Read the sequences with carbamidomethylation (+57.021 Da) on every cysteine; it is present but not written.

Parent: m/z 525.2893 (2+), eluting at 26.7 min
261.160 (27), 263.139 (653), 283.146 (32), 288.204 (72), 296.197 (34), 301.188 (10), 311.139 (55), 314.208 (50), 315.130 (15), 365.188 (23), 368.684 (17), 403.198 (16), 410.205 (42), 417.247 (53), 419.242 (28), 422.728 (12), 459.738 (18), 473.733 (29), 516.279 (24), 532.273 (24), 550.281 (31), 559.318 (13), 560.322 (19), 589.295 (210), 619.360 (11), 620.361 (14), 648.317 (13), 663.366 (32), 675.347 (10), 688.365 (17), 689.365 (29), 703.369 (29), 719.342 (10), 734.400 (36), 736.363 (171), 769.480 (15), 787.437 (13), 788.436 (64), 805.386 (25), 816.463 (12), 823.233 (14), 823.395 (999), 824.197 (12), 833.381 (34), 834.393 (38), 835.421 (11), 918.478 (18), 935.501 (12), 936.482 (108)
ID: LLSFGDEIR 90%
Molecular formula: C47H76N12O15 | Calculated monoisotopic mass: 1048.5553 Da | Precursor error: +8.3 ppm | Matched intensity: 57% | Backbone bonds with an ion: 7 of 8 | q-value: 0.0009 | Protein: FHA domain/TonB domain protein (MXAN_4867, Q1D2U8) | Location: 80-88 | Organism: Myxococcus xanthus | Precursor neutral mass: 1048.564 Da
Labelled peaks: [(288.204, "y2"), (417.247, "y3"), (532.273, "y4"), (589.295, "y5"), (736.363, "y6"), (368.684, "y6++"), (823.395, "y7"), (936.482, "y8"), (314.208, "b3"), (719.342, "y6-NH3"), (805.386, "y7-H2O"), (403.198, "y7-H2O++"), (918.478, "y8-H2O"), (459.738, "y8-H2O++"), (296.197, "b3-H2O"), (516.279, "p-H2O++")]

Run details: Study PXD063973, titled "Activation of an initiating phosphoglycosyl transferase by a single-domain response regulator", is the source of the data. In terms of species, the sample is from Myxococcus xanthus DK 1622. The sample: strain: DK1622 background; material: cells. The peptides result from digestion with trypsin. MS/MS on Orbitrap Exploris 480, fragmentation by HCD.